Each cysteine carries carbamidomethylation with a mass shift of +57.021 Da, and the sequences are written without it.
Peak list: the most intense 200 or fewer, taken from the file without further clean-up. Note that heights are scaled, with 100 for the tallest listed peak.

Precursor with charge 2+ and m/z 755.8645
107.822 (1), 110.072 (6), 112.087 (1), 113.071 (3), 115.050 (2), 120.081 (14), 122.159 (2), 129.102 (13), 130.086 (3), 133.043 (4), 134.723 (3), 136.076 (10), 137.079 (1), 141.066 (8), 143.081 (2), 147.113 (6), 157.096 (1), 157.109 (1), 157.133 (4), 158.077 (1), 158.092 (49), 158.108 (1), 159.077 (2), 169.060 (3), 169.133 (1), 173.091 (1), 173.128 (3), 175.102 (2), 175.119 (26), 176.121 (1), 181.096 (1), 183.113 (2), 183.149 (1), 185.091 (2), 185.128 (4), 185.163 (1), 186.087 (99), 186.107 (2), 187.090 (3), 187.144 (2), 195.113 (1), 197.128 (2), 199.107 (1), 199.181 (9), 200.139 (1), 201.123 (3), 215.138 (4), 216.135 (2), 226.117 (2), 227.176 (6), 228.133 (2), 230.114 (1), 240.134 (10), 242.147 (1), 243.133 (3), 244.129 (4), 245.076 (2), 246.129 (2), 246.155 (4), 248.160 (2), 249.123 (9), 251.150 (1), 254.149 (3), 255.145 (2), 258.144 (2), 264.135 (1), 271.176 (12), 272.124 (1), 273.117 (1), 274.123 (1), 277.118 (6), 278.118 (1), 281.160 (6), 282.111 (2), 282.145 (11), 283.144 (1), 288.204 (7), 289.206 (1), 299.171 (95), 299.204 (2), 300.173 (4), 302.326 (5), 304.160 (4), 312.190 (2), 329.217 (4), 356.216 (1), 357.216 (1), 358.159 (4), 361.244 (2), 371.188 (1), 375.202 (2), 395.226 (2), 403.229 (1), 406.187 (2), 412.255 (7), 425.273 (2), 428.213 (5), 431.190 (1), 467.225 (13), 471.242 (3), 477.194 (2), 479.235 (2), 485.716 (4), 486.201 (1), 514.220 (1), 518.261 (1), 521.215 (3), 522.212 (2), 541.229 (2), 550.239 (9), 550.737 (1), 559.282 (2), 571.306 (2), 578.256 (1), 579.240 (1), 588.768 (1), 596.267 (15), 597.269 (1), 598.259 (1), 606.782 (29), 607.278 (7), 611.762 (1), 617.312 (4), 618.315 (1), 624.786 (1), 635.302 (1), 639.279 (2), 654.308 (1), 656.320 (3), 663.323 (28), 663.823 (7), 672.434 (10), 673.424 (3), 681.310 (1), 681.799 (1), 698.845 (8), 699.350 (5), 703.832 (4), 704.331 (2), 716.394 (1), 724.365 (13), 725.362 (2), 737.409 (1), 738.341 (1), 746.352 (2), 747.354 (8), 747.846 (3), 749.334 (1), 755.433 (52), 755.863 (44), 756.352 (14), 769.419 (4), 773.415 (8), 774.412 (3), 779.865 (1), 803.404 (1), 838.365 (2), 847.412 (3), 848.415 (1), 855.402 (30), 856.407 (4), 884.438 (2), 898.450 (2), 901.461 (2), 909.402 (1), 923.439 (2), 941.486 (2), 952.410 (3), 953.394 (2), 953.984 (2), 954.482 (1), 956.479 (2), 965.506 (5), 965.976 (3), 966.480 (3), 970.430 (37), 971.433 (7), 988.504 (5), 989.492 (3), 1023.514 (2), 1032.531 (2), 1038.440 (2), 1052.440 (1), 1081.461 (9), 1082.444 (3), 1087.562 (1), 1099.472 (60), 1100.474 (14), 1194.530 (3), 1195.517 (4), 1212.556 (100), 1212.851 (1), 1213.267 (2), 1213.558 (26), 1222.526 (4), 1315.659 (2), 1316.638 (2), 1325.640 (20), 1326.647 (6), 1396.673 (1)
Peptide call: NAILEDMKEYER [99%]
PTMs: none | Theoretical neutral mass: 1509.7133 Da | Explained intensity: 70% | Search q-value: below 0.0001 | Order not shown by the fragments: none
Fragment assignments: 112.087 is imm. R-NH3, 136.076 is imm. Y, 137.079 is imm. Y M+1, 157.109 is y_1-H2O+, 157.133 is internal-AI-CO, 158.092 is a_2+, 169.060 is b_2-NH3+, 175.119 is y_1+, 176.121 is y_1+ M+1, 185.128 is internal-AI, 186.087 is b_2+, 187.090 is b_2+ M+1, 199.181 is internal-IL-CO, 215.138 is internal-LE-CO, 227.176 is internal-IL, 240.134 is internal-KE-H2O, 243.133 is internal-LE, 245.076 is internal-ED, 258.144 is internal-KE, 271.176 is a_3+, 281.160 is b_3-H2O+, 282.145 is b_3-NH3+, 299.171 is b_3+, 300.173 is b_3+ M+1, 304.160 is y_2+, 356.216 is internal-ILE, 358.159 is internal-LED, 395.226 is b_4-NH3+, 412.255 is b_4+, 467.225 is y_3+, 471.242 is internal-ILED, 485.716 is y_7++, 541.229 is y_8-H2O++, 550.239 is y_8++, 550.737 is y_8++ M+1, 578.256 is y_4-H2O+, 579.240 is y_4-NH3+, 596.267 is y_4+, 597.269 is y_4+ M+1, 606.782 is y_9++, 607.278 is y_9++ M+1, 656.320 is b_6+, 663.323 is y_10++, 663.823 is y_10++ M+1, 698.845 is y_11++, 699.350 is y_11++ M+1, 724.365 is y_5+, 725.362 is y_5+ M+1, 747.354 is prec-NH3++, 755.863 is prec++, 855.402 is y_6+, 856.407 is y_6+ M+1, 952.410 is y_7-H2O+, 953.394 is y_7-NH3+, 970.430 is y_7+, 971.433 is y_7+ M+1, 1081.461 is y_8-H2O+, 1082.444 is y_8-NH3+, 1099.472 is y_8+, 1100.474 is y_8+ M+1, 1212.556 is y_9+, 1213.558 is y_9+ M+1, 1325.640 is y_10+, 1326.647 is y_10+ M+1, 1396.673 is y_11+

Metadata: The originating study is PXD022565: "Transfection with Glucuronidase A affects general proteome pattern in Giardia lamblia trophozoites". The sample comes from Giardia duodenalis assemblage B. Trophozoite pellets lysed in 8 M urea, reduced, alkylated, acetone precipitated, trypsin digested; 500 ng injected in triplicate on EASY-nLC 1000 C18 60 min gradient, Q Exactive HF, top-15 data-dependent acquisition. The protease here was trypsin. Which instrument and fragmentation? Q Exactive HF and HCD.